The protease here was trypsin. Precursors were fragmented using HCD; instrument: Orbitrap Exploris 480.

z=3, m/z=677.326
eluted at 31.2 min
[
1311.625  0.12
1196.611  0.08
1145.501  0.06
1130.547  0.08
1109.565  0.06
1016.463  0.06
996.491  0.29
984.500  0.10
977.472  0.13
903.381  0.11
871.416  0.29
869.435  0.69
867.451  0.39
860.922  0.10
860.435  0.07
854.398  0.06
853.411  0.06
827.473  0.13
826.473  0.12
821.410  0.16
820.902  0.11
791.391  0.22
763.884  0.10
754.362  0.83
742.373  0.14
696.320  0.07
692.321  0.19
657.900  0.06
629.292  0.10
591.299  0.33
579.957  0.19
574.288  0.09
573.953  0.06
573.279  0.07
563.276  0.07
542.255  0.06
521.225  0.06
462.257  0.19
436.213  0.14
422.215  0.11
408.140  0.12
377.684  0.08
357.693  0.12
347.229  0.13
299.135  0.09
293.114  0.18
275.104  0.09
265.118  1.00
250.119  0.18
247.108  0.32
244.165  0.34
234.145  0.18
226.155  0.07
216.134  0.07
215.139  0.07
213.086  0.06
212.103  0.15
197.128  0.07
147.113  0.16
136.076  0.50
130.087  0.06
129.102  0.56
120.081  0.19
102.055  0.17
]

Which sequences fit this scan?
EYPNSKDSLEIYEDLSK
Chance of being right: 99%

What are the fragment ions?
102.055 = a1 | 129.102 = y1-H2O | 130.087 = y1-NH3 | 136.076 = immonium Y | 147.113 = y1 | 212.103 = internal-PN | 216.134 = y2-H2O | 234.145 = y2 | 265.118 = a2 | 275.104 = b2-H2O | 293.114 = b2 | 299.135 = internal-PNS | 347.229 = y3 | 377.684 = y6 2+ | 408.140 = internal-YED | 462.257 = y4 | 521.225 = internal-IYED | 542.255 = internal-PNSKD | 579.957 = y15 3+ | 591.299 = y5 | 629.292 = internal-PNSKDS | 754.362 = y6 | 763.884 = y13 2+ | 820.902 = y14 2+ | 821.410 = y14 2+ iso1 | 860.435 = y15-H2O 2+ | 860.922 = y15-NH3 2+ | 867.451 = y7 | 869.435 = y15 2+ | 903.381 = b8-H2O | 996.491 = y8 | 1016.463 = b9-H2O | 1109.565 = y9 | 1196.611 = y10 | 1311.625 = y11